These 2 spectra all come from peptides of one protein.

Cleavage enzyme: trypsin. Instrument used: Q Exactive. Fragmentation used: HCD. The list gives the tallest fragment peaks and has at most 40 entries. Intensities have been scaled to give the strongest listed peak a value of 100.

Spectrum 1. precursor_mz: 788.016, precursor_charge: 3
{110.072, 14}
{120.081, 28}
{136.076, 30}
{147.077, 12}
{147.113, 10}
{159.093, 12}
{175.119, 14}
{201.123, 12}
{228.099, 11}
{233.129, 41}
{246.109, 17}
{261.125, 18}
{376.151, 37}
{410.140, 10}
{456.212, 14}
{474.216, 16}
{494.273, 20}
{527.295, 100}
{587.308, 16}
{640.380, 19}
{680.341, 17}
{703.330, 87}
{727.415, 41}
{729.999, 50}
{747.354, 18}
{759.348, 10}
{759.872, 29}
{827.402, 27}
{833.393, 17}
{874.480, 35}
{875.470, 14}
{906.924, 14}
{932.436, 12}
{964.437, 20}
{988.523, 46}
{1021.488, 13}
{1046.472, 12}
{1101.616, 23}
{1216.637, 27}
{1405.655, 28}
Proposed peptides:
  SSPYDFM[Oxidation]LPSEAH[Carbamidomethyl]FADYVGR (strong, 90%)
Peak assignments: 703.330: y12++ | 729.999: y18+++ | 376.151: int. PYD | 136.076: imm Y | 759.872: y13++ | 120.081: imm F | 1405.655: y12 | 827.402: y7 | 494.273: y4 | 964.437: y16++ | 680.341: y6 | 833.393: y14++ | 175.119: y1 | 906.924: y15++ | 110.072: imm H | 1021.488: y8 | 932.436: y16-CH4SO++ | 147.077: a2 | 410.140: int. DFM[Oxidation]

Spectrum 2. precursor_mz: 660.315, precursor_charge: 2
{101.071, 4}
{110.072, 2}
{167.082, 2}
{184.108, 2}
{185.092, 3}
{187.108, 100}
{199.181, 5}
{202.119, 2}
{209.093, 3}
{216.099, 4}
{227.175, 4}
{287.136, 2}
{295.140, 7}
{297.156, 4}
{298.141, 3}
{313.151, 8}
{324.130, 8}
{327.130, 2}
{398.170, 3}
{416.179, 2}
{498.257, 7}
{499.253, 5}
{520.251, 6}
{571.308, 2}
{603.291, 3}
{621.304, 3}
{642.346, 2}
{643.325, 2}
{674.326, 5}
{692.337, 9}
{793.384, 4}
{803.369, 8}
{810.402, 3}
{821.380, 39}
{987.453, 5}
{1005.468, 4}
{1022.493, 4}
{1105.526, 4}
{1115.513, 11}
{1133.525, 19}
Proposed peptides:
  EGHPVTAEPSQPA (very strong, 99%)
Peak assignments: 187.108: y2 | 821.380: b8 | 1133.525: b11 | 1115.513: b11-H2O | 692.337: b7 | 313.151: int. PSQ | 803.369: b8-H2O | 324.130: b3 | 295.140: int. PSQ-H2O | 498.257: int. PVTAE | 520.251: b5 | 674.326: b7-H2O | 499.253: y5 | 987.453: b10-H2O | 793.384: a8 | 101.071: imm Q | 1005.468: b10 | 216.099: int. SQ | 1105.526: a11 | 297.156: y3-H2O | 621.304: b6 | 603.291: b6-H2O | 185.092: int. PS | 298.141: y3-NH3 | 167.082: int. PS-H2O | 110.072: imm H

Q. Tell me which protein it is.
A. Thiosulfate sulfurtransferase (TST, P25324, Gallus gallus).

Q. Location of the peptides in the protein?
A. SSPYDFMLPSEAHFADYVGR (67-86), EGHPVTAEPSQPA (136-148).

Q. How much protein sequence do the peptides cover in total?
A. They cover 11% of the protein, 33 of its 289 residues.